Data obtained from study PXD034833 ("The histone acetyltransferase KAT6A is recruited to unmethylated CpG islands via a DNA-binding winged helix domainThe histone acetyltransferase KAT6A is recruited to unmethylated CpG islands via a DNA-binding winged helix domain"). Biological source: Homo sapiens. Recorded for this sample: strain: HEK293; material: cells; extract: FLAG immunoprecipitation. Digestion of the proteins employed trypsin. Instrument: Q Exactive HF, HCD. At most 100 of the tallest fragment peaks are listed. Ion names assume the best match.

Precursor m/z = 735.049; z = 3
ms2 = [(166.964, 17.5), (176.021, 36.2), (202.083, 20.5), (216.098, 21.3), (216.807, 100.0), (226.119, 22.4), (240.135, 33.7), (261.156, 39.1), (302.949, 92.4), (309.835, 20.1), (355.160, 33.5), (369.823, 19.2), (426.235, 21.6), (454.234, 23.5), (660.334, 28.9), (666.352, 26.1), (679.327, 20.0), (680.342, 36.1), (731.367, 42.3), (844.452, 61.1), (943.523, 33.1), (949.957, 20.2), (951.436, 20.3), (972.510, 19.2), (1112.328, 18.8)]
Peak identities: 261.156 (y2 +NK), 660.334 (y6), 731.367 (y7 +A), 844.452 (y8 +L), 943.523 (y9 +V), 240.135 (b2 +(pyro)-QK), 355.160 (b3 +D), 454.234 (b4 +V), 680.342 (b12++), 426.235 (a4), 216.098 (int(SQ))
Best hit: (pyro)-QKDVKDGKYSQVLANGLDNK
ID confidence: good
PTMs: cyclisation to pyroglutamate on the N-terminus | Molecular formula: C95H155N27O33 | Theoretical neutral mass: 2202.1281 Da | Protein match: Small ribosomal subunit protein uS13 (RPS18, P62269) | Residues: 87-106 | Neutral mass: 2202.125 Da | Order not fixed by the main ion series: Q1-K2, K5-Q11, N15-D18, N19-K20